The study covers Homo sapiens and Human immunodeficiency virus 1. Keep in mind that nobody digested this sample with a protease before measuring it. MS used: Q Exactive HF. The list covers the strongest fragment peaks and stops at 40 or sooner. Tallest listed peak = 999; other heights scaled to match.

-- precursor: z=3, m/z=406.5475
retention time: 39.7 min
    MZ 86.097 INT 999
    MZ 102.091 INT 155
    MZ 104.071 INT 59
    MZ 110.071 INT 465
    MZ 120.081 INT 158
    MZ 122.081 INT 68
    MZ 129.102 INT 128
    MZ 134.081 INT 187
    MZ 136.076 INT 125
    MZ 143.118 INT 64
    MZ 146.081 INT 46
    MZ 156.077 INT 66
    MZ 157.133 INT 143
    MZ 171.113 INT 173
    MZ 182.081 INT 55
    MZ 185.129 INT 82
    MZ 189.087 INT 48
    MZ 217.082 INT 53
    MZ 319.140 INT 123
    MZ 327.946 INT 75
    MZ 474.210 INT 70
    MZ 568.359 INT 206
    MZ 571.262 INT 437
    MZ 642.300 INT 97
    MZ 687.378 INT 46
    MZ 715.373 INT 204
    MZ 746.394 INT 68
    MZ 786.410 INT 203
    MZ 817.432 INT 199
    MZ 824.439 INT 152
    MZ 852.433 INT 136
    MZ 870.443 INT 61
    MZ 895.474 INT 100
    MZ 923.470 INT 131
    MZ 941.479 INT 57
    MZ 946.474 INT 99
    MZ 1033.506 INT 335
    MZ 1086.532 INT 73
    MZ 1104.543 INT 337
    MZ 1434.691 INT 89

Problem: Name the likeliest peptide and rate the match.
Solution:
#1 IASEASRLAHY [99%]

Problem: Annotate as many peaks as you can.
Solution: 182.081 -> y1 | 319.140 -> y2 | 746.394 -> y6 | 817.432 -> y7 | 946.474 -> y8 | 1033.506 -> y9 | 1104.543 -> y10 | 185.129 -> b2 | 715.373 -> b7 | 1086.532 -> y10-H2O | 157.133 -> a2 | 687.378 -> a7 | 189.087 -> int. SE-CO | 217.082 -> int. SE | 86.097 -> imm. L/I | 110.071 -> imm. H | 136.076 -> imm. Y

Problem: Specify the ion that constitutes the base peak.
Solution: m/z 86.097 is assigned as imm. L/I, that is, the immonium ion of leucine or isoleucine.

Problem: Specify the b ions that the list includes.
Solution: b2 and b7.